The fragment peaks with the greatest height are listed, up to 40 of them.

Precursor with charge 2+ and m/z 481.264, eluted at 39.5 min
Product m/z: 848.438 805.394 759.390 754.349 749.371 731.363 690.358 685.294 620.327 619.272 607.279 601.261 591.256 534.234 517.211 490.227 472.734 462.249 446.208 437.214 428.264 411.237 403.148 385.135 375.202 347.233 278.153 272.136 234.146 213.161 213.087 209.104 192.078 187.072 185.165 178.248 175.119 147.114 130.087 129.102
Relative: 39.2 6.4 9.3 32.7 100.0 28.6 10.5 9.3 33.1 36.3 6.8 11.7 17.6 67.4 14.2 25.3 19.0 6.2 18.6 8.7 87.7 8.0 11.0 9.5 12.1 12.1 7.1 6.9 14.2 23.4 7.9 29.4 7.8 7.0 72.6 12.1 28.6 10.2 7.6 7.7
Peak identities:
ion	m/z
y1-H2O+	129.102
y1-NH3+	130.087
y1+	147.114
a2+	185.165
b2+	213.161
y2+	234.146
y3+	347.233
int. ESGE	403.148
y6+	620.327
y7-H2O+	731.363
y7+	749.371
y8+	848.438
Proposed sequence: IVESGEISK [99%]
Monoisotopic mass: 960.5128 Da
Explained intensity: 41%
Bonds covered: 6 of 8
Source protein: Uncharacterized protein C05D11.1 (C05D11.1, P48053)
Location: 881-889
Organism: Caenorhabditis elegans
Neutral mass: 960.513 Da
Order not fixed by the main ion series: S4-E6

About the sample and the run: Organism: Caenorhabditis elegans. Sample conditions: material: whole body; genotype: wild type; treatment: Pseudomonas lurida MYb11; time: 12 h post L4 (young adult); medium: peptone-free medium plates. The protease used was trypsin. MS instrument: Orbitrap Fusion Lumos | fragmentation: HCD.